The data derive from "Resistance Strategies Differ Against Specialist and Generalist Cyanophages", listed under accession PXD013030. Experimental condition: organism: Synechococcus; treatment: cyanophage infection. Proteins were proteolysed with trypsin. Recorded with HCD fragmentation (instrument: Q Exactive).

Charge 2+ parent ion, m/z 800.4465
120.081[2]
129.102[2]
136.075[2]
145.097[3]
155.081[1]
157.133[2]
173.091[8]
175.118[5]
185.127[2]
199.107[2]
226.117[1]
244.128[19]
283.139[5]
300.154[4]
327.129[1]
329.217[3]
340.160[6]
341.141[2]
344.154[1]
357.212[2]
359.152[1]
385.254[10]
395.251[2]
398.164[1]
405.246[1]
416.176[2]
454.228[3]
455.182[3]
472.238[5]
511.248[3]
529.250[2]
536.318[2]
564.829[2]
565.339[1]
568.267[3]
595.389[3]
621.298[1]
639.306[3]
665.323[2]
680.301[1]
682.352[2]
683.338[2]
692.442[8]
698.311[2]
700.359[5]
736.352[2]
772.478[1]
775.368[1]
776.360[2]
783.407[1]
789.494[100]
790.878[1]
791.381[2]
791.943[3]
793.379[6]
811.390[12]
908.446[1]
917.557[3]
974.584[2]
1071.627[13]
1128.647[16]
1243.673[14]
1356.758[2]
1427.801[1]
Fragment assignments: a2 145.10, b2-H2O 155.08, internal AL-CO 157.13, b2 173.09, y1 175.12, internal AL 185.13, b3-H2O 226.12, b3 244.13, internal PGQ 283.14, internal ALD 300.15, internal DGPG 327.13, a4 329.22, internal GPGQ 340.16, b4 357.21, y3 385.25, internal PPPL 405.25, b5-H2O 454.23, b5 472.24, b6-H2O 511.25, y10^2 536.32, y11^2 564.83, y5 595.39, b8-H2O 665.32, b8 683.34, y6 692.44, y7 789.49, b9-H2O 793.38, b9 811.39, b10 908.45, y8 917.56, y10 1071.63, y11 1128.65, y12 1243.67, y13 1356.76, y14 1427.80
Sequence: TAALDGPGQPPPLPIR
Confidence: 99%
Other candidates: -
Molecular formula: C72H118N20O21 | Precursor mass error: +0.3 ppm | Intensity explained: 83% | Bond coverage: 11 of 15 | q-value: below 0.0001 | Observed mass: 1598.878 Da